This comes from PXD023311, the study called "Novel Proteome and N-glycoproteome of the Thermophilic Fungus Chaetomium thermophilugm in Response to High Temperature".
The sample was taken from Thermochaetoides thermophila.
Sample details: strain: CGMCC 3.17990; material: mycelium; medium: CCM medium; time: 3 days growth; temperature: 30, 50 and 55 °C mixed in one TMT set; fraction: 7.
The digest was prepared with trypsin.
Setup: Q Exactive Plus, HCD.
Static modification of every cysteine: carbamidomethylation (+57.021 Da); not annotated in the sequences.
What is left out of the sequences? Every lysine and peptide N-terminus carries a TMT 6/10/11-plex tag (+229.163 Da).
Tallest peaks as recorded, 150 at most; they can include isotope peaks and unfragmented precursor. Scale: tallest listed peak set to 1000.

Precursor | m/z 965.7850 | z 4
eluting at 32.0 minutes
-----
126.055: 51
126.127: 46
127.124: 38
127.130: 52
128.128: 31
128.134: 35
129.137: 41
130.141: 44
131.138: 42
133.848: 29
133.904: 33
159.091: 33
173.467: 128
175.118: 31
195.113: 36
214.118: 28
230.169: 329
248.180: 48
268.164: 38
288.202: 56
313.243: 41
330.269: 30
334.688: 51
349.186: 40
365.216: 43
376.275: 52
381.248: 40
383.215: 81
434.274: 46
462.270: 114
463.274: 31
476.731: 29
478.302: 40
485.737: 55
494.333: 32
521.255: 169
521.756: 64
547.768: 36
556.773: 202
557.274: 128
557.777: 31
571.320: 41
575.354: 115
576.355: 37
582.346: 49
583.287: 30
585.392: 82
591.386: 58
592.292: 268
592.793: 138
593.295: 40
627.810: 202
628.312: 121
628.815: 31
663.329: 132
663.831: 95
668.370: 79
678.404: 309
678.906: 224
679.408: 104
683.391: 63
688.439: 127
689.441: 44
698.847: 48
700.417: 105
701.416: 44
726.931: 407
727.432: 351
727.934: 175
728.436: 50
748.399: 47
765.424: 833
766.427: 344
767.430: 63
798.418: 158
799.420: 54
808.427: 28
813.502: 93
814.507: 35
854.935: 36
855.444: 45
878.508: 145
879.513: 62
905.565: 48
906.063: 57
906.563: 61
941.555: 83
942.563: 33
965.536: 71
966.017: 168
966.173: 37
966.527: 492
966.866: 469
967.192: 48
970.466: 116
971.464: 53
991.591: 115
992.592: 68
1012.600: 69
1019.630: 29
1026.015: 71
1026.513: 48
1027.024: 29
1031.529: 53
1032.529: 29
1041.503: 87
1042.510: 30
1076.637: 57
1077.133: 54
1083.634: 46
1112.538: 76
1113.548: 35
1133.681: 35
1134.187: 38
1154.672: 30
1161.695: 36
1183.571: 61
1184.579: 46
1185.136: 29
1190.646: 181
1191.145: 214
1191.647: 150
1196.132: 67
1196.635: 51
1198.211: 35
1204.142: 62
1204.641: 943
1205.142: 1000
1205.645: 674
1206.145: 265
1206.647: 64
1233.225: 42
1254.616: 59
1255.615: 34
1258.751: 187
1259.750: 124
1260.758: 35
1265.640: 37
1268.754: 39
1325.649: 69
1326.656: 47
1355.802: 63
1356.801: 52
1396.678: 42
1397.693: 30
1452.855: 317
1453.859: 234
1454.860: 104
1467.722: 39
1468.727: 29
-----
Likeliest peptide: PGPTTN(+0.98)GDAAAAAAAQLDNLKPPPGIIIPPPGEIR (secure)
Modifications: deamidation on N6
Elemental formula: C167[13C]8H285N43[15N]2O52
Calculated mass: 3859.1249 Da
Intensity explained: 67%
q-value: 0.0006
Measured neutral mass: 3859.111 Da
Order not fixed by the main ion series: P1-T4, Q16-L17, D18-L20, G25-I26, P31-E33
Peak identities: reporter ion = 126.127; reporter ion = 127.124; reporter ion = 127.130; reporter ion = 128.128; reporter ion = 128.134; reporter ion = 129.137; reporter ion = 130.141; reporter ion = 131.138; y(1) = 175.118; internal PP = 195.113; internal AAA = 214.118; tag ion = 230.169; internal PGI = 268.164; y(2) = 288.202; y(6)++ = 334.688; internal PPPG = 349.186; internal PPGI = 365.216; internal PGII = 381.248; y(7)++ = 383.215; internal PPPGI = 462.270; internal PPPGI isotope = 463.274; internal PPGII = 478.302; internal PGIII = 494.333; y(5) = 571.320; internal PPPGII = 575.354; internal PPPGII isotope = 576.355; b(4) = 582.346; internal NLK = 585.392; internal PPGIII = 591.386; y(6) = 668.370; y(13)++ = 678.404; y(13)++ isotope = 678.906; y(13)++ 2nd isotope = 679.408; b(5) = 683.391; internal DNLK = 700.417; internal DNLK isotope = 701.416; y(14)++ = 726.931; y(14)++ isotope = 727.432; y(14)++ 2nd isotope = 727.934; y(14)++ 3rd isotope = 728.436; y(7)-NH3 = 748.399; y(7) = 765.424; y(7) isotope = 766.427; y(7) 2nd isotope = 767.430; b(6) = 798.418; b(6) isotope = 799.420; b(7) = 855.444; y(8) = 878.508; y(8) isotope = 879.513; y(15)++ = 905.565; y(15)++ isotope = 906.063; y(15)++ 2nd isotope = 906.563; b(8) = 970.466; b(8) isotope = 971.464; y(9) = 991.591; y(9) isotope = 992.592; b(9) = 1041.503; b(9) isotope = 1042.510; y(18)++ = 1076.637; y(18)++ isotope = 1077.133; b(10) = 1112.538; b(10) isotope = 1113.548; y(11) = 1161.695; b(11) = 1183.571; b(11) isotope = 1184.579; b(21)-NH3++ = 1196.132; b(21)-NH3++ isotope = 1196.635; b(21)++ = 1204.641; b(21)++ isotope = 1205.142; b(21)++ 2nd isotope = 1205.645; b(21)++ 3rd isotope = 1206.145; b(12) = 1254.616; b(12) isotope = 1255.615; y(12) = 1258.751; y(12) isotope = 1259.750; y(12) 2nd isotope = 1260.758; b(13) = 1325.649; b(13) isotope = 1326.656; y(13) = 1355.802; y(13) isotope = 1356.801; b(14) = 1396.678; b(14) isotope = 1397.693; y(14) = 1452.855; y(14) isotope = 1453.859; y(14) 2nd isotope = 1454.860; b(15) = 1467.722; b(15) isotope = 1468.727